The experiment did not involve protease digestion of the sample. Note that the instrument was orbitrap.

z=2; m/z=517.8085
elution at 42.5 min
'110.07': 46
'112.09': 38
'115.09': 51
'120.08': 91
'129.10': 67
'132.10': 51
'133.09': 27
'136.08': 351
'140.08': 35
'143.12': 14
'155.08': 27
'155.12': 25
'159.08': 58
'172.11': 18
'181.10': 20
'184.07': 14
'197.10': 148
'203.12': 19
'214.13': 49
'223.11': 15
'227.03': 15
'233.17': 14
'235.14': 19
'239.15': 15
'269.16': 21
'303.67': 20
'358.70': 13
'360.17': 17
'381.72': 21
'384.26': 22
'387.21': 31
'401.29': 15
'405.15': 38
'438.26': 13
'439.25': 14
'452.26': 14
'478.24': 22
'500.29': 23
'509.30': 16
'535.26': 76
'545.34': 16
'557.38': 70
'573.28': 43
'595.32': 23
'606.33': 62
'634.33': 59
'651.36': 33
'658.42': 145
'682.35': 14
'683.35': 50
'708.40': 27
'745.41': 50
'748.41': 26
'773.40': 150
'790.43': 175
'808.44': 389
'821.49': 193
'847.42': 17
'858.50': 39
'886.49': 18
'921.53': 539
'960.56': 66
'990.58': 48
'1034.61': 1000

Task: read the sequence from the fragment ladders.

Precursor m/z 517.8085 at 2+ works out to 1033.602 Da neutral mass.

The y series goes from the C-terminus, and its starting value is water plus a proton (19.018):
y1 132.10: +113.08 = L/I
y3 401.29: +269.19 = a gap that fits L/I + R (order open)
y(n) 557.38: +156.09 = a gap that fits R, or G + V (order open)
y(n) 658.42: +101.04 = T
y(n) 821.49: +163.07 = Y
Mass difference, last y ion to MH+: 213.12 = a gap that fits G + R, or N + V (order open)

b ions: N-terminus first, starting mass one proton (1.007):
b2 214.13: +213.12 = a gap that fits G + R, or N + V (order open)
b4 478.24: +264.11 = a gap that fits T + Y (order open)
b5 535.26: +57.02 = G
b6 634.33: +99.07 = V
b7 790.43: +156.10 = R
End of the b ladder to MH+ - H2O: 226.17 = a mass that would fit L/I + L/I

Between the cleavages of b 790.43 and y 132.10, by the precursor mass: 113.09 = L/I

Together the steps give [213.12 Da]YTGVRLL, with each open stretch written as its mass. L stands for leucine or isoleucine, which have the same mass.

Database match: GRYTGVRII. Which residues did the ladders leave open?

Gap 213.12 -> GR (213.123)
Its calculated mass is 1033.603 Da, and the precursor gives 1033.602.

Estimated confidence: 99%
Peak assignments:
- 112.09: immonium R-NH3
- 132.10: y1
- 136.08: immonium Y
- 197.10: b2-NH3
- 214.13: b2
- 360.17: b3-NH3
- 384.26: y3-NH3
- 387.21: b7-NH3++
- 401.29: y3
- 452.26: b8++
- 478.24: b4
- 509.30: p-NH3++
- 535.26: b5
- 557.38: y5
- 606.33: a6
- 634.33: b6
- 658.42: y6
- 773.40: b7-NH3
- 790.43: b7
- 821.49: y7
- 886.49: b8-NH3
- 960.56: y8-NH3
- 1034.61: p